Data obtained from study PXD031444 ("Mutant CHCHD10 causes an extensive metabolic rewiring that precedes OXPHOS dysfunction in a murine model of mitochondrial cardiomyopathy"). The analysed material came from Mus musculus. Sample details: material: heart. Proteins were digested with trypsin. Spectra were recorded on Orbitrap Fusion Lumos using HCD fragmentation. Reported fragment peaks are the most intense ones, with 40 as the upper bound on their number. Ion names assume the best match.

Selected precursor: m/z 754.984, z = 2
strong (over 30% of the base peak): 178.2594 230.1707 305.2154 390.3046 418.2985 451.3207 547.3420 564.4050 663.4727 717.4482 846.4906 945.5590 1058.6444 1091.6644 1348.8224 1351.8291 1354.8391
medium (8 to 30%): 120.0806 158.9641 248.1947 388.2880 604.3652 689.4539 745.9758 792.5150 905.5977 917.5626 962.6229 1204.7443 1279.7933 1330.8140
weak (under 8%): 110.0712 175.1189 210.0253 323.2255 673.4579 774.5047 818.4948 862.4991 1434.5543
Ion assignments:
- 846.4906: b5
- 451.3207: y1
- 945.5590: b6
- 418.2985: b1
- 564.4050: y2
- 305.2154: tag ion
- 547.3420: b2
- 663.4727: y3
- 1058.6444: b7
- 1091.6644: y7
- 717.4482: b4
- 390.3046: a1
- 962.6229: y6
- 792.5150: y4
- 689.4539: a4
- 604.3652: b3
- 905.5977: y5
- 745.9758: prec-H2O^2
- 917.5626: a6
- 818.4948: a5
- 774.5047: y4-H2O
Rank 1: [+304.2071]-IEGLEVLK[+304.2071]
Certainty: 0.99
Chemical formula: C57[13C]14H123N11[15N]4O19; Theoretical neutral mass: 1507.9471 Da; Share of listed intensity explained: 64%; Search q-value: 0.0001; Protein's organism: Mus musculus; Residues the ladder does not order: none